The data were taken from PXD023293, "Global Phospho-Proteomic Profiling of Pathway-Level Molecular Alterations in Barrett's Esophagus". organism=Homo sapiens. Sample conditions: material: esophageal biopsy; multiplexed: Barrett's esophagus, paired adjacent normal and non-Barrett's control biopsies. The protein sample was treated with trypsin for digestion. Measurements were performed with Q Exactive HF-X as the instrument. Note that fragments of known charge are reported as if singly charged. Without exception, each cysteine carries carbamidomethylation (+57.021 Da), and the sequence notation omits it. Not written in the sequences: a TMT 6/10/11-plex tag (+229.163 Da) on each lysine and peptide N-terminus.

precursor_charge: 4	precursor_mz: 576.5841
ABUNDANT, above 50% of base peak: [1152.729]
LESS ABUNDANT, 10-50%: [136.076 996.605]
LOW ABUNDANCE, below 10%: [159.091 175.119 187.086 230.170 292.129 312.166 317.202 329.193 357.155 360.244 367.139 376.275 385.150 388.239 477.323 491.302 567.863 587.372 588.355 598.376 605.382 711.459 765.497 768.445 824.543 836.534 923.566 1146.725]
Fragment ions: y1 (376.275) | y2 (491.302) | y6 (1146.725) | precursor^3 (768.445) | whole tag (230.170)
Peptide call: LGGSQEDQIKNAIDK (confidence 0.60); another sequence or form (confidence 0.40)